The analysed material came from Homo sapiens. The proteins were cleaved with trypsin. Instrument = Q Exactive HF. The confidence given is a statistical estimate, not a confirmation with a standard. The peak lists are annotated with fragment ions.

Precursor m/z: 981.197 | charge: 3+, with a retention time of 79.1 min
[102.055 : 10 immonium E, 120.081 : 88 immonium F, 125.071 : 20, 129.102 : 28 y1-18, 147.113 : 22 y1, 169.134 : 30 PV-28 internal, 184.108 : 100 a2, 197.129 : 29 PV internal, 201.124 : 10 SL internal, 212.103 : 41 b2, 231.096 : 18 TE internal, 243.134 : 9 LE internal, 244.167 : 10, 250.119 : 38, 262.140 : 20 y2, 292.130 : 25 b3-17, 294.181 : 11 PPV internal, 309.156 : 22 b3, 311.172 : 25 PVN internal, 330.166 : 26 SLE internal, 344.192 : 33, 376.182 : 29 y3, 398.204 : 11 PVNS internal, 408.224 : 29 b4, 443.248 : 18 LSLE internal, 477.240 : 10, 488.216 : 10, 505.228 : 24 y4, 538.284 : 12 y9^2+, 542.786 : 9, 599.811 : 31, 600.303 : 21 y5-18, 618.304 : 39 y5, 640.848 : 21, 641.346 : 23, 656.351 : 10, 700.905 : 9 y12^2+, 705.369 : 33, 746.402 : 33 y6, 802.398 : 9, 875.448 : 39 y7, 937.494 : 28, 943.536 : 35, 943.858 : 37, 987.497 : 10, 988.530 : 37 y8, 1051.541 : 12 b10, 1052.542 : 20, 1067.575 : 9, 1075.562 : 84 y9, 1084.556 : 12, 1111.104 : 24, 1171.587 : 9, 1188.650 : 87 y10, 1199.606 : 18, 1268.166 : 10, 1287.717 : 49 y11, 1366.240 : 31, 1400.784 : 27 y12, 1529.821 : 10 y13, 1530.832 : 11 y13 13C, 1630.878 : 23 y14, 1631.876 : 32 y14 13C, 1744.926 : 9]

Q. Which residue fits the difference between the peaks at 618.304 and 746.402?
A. The peaks are 128.098 apart, matching lysine (K) with residue mass 128.095.

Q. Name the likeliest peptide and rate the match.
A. NPPVNSLSLEFLTELVISLEKLENDK - 0.99

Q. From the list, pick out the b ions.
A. b2, b3, b4 and b10.